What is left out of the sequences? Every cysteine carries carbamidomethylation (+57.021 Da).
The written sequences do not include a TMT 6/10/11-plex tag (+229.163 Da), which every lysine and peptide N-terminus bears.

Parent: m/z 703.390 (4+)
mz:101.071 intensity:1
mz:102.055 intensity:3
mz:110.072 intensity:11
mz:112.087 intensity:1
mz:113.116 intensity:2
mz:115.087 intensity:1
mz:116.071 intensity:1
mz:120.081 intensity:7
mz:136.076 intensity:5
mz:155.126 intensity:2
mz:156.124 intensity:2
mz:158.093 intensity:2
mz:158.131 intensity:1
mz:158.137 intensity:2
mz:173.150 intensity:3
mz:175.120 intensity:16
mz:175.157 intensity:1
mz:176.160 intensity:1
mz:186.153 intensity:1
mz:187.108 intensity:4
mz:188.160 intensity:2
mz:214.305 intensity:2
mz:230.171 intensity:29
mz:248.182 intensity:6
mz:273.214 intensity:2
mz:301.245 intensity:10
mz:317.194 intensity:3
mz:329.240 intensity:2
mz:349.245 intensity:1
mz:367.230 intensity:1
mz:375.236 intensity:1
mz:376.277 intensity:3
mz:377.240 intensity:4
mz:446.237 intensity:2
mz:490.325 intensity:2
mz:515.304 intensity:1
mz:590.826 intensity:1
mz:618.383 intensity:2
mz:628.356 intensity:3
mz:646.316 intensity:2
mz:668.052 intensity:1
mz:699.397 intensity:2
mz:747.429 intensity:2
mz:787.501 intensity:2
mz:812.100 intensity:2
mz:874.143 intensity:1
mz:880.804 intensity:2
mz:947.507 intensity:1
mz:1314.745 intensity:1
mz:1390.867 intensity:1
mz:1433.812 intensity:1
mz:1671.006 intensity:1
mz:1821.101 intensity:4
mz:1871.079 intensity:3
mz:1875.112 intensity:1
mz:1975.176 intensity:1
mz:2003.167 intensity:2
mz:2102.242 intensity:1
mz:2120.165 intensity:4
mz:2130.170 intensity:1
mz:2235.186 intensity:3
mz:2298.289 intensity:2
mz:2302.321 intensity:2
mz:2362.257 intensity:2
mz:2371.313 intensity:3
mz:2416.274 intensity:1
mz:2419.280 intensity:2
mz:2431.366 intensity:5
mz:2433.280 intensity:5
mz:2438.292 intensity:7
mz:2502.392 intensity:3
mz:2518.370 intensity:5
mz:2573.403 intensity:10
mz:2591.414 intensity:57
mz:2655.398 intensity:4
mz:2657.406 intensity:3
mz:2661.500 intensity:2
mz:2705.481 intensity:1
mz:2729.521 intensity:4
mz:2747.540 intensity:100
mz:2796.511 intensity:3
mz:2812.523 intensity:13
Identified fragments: 175.12: y1 +R, 317.19: y3 +AA, 446.24: y4 +E, 646.32: y6 +AE, 812.10: y17^3, 377.24: b1 +F, 490.33: b2 +L, 618.38: b3 +Q, 747.43: b4 +E, 947.51: b6 +EA, 1433.81: b8 +EK, 158.09: y1-NH3, 1671.01: y11-CH4SO, 1871.08: y13-CH4SO, 349.25: a1, 101.07: imm(Q), 102.06: imm(E), 112.09: imm(R-NH3), 120.08: imm(F), 230.17: intact tag
Best candidate: FLQEEAEKM[+15.9949]KQVAEEAAR
Confidence in the match: strong
Next best: none
Mods: oxidation on M9; Elemental formula: C114[13C]12H207N28[15N]3O38S; Calculated monoisotopic mass: 2809.5253 Da; Explained intensity: 20%; Backbone bonds with an ion: 10 of 17; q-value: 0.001; From protein: Plectin (PLEC, Q15149); Precursor neutral mass: 2809.531 Da; Residues the ladder does not order: E5-A6, E7-K8, M9-V12, A13-E14

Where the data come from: The sample is from Homo sapiens. The sample: strain: iPSC line with NKX2-1 GFP and SFTPC tdTomato reporters; material: iPSC-derived alveolar epithelial type 2 cells; genotype: doxycycline-inducible KRAS G12D in AAVS1; extract: whole proteome; tmt mix: doxycycline vs vehicle. For digestion, trypsin was used. Acquisition instrument: Q Exactive HF-X. The software merged each recognised isotope cluster into one peak at charge 1.